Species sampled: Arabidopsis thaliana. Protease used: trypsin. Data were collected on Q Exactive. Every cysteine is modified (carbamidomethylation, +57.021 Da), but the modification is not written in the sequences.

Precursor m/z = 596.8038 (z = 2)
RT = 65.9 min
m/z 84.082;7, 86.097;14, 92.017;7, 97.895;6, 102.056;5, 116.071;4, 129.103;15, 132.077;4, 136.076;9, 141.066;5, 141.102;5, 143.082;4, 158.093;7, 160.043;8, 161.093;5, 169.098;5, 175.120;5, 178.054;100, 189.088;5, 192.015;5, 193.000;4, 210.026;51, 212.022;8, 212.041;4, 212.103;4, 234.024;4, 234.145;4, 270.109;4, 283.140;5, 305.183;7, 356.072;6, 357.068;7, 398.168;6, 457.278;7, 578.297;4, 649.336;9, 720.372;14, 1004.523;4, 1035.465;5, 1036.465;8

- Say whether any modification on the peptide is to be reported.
  No.

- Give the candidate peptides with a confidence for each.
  {"STGNLAACIASK": "99%"}

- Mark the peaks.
  * 84.082 = imm K-NH3
* 86.097 = imm L/I
* 129.103 = y1-H2O+
* 161.093 = a2+
* 189.088 = b2+
* 234.145 = y2+
* 305.183 = y3+
* 578.297 = y5+
* 649.336 = y6+
* 720.372 = y7+
* 1004.523 = y10+

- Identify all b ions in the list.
  b2.

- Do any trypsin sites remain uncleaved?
  Zero.

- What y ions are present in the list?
  y2, y3, y5, y6, y7 and y10.